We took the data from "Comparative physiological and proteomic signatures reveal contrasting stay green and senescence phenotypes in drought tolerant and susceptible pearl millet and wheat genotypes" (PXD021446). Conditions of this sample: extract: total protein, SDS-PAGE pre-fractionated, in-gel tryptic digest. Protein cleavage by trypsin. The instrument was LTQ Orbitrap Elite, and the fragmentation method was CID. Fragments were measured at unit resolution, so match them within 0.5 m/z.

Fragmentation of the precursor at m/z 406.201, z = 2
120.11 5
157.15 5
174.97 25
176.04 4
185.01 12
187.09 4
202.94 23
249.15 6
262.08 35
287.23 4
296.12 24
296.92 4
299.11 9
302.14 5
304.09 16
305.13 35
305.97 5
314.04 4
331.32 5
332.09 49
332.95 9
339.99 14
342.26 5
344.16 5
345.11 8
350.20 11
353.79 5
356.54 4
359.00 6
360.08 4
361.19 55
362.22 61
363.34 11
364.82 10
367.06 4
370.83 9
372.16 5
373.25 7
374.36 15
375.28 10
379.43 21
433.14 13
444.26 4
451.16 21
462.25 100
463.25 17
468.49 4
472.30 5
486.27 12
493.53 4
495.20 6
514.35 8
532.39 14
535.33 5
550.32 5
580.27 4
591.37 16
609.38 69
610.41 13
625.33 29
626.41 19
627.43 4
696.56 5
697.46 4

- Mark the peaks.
  262.08 -> y2+, 361.19 -> y3+, 462.25 -> y4+, 609.38 -> y5+, 305.13 -> y5++, 202.94 -> b2+, 350.20 -> b3+, 451.16 -> b4+, 550.32 -> b5+, 157.15 -> y1-H2O+, 344.16 -> y3-NH3+, 444.26 -> y4-H2O+, 591.37 -> y5-H2O+, 185.01 -> b2-H2O+, 332.09 -> b3-H2O+, 433.14 -> b4-H2O+, 174.97 -> y1+ or a2+, 120.11 -> immonium F, 463.25 -> y4+ M+1, 610.41 -> y5+ M+1

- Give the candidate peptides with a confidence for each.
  {"DSFTVSR": "99%"}

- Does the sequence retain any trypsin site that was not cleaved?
  Missed sites: 0.

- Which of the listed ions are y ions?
  y2, y3, y4 and y5.

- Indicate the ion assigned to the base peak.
  Identity of m/z 462.25: y4+ - the last 4 residues (TVSR), charge 1+.

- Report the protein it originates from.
  Purple acid phosphatase (LOC123085077, A0A3B6HSU8, Triticum aestivum), residues 617 to 623; it is shared, with other genes numbering 3.